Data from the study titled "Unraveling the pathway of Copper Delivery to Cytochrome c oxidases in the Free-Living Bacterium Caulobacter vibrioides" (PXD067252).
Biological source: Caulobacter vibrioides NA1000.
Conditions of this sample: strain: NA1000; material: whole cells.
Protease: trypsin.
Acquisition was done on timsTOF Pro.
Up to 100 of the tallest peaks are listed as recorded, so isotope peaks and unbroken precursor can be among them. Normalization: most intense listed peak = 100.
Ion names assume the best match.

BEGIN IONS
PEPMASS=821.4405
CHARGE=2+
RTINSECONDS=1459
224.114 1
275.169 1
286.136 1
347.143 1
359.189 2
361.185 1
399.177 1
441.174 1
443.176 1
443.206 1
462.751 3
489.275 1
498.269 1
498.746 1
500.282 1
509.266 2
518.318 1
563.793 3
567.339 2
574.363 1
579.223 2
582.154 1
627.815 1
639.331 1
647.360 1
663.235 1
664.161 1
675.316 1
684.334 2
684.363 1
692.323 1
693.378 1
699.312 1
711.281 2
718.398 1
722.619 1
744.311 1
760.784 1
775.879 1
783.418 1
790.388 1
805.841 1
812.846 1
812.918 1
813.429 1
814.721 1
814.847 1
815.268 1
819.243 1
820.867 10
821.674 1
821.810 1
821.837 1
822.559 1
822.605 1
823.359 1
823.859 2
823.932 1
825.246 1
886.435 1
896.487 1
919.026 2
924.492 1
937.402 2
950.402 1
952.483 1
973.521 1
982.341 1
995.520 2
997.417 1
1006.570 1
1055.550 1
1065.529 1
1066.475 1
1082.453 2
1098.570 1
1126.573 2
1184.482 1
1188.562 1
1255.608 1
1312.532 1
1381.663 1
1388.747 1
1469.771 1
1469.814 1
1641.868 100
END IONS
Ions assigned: 275.169 = y2 | 462.751 = b9^2 | 498.269 = b10^2 | 563.793 = b11^2 | 627.815 = b12^2 | 647.360 = y5 | 684.363 = b13^2 | 718.398 = y6 | 812.918 = precursor-NH3^2 | 924.492 = b9 | 995.520 = b10 | 1098.570 = a11 | 1126.573 = b11 | 1388.747 = y13
Leading candidate: RPLAESQAAAMQIQK, strong
Modified residues: none
Elemental formula: C69H120N22O22S
Precursor mass error: -0.2 ppm
Share of listed intensity explained: 9%
Backbone bonds with an ion: 6 of 14
Organism: Caulobacter vibrioides
Neutral mass: 1640.866 Da
Residues the ladder does not order: R1-P2, L3-A9, Q14-K15